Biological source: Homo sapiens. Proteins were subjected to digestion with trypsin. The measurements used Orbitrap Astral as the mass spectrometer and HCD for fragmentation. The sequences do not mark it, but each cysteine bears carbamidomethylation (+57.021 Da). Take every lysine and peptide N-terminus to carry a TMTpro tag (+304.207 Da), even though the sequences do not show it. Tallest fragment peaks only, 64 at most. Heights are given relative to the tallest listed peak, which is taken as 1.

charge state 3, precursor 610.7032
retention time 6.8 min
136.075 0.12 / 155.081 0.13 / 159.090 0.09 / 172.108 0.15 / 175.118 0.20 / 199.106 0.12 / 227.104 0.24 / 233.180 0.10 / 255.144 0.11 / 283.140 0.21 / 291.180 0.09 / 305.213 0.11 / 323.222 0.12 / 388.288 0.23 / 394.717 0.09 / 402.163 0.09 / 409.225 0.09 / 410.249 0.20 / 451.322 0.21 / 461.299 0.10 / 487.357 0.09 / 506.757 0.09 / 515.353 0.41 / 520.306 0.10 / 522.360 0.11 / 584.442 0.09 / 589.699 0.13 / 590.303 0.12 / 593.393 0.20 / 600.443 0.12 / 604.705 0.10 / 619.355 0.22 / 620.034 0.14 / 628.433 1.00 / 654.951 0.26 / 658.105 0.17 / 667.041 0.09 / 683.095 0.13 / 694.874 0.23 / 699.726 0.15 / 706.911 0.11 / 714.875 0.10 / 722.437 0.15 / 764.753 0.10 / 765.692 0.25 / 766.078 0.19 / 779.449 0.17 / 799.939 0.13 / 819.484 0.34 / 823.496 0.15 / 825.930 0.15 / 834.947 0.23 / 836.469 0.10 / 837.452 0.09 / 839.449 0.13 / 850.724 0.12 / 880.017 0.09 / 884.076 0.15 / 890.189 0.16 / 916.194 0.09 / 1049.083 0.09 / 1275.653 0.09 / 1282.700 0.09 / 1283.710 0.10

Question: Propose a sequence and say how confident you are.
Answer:
* PLLPGQTPEAAK [99%]

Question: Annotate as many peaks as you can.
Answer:
mz,ion
283.14,internal PGQ
305.21,whole tag
410.25,y5++
451.32,y1
487.36,a2
515.35,b2
522.36,y2
593.39,y3
600.44,a3
604.71,precursor-H2O+++
628.43,b3
722.44,y4
819.48,y5